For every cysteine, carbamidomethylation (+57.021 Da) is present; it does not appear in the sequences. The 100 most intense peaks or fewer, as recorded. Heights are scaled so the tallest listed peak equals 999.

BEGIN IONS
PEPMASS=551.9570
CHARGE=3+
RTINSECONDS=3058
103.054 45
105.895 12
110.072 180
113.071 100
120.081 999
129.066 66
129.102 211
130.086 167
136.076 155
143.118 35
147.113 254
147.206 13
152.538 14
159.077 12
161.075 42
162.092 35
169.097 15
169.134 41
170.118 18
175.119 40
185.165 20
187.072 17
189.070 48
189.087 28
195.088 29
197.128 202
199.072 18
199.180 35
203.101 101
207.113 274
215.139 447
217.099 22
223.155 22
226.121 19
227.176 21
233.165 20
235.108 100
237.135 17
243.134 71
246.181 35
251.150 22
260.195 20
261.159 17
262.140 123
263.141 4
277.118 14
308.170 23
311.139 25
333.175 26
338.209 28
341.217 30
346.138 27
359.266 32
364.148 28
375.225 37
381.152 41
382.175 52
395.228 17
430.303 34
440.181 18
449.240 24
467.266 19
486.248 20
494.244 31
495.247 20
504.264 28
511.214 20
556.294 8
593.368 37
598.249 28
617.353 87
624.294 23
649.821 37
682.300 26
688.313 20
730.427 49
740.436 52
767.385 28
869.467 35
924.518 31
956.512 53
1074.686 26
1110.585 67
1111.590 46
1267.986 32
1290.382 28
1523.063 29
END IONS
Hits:
  EILGMGEGHIIELDK (99%)
Molecular formula: C72H120N18O24S | Theoretical neutral mass: 1652.8444 Da | Precursor error: +2.9 ppm | Matched intensity: 36% | Cleavages seen: 10 of 14 | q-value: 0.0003 | Observed mass: 1652.849 Da | Residues the ladder does not order: E1-I2, G4-M5, G6-E7, G8-H9
Ions assigned: 147.11 y1, 262.14 y2, 375.23 y3, 504.26 y4, 617.35 y5, 730.43 y6, 924.52 y8, 1110.59 y10, 649.82 y12²⁺, 243.13 b2, 129.10 y1-H2O, 130.09 y1-NH3, 486.25 y4-H2O, 338.21 b3-H2O, 395.23 b4-H2O, 215.14 a2, 308.17 int(GHI), 381.15 int(GEGH), 110.07 imm. H, 263.14 y2 iso1, 1111.59 y10 iso1

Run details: Sample conditions: organism: Treponema pedis; material: cell pellet. The proteins were cleaved with trypsin. Instrument | Q Exactive.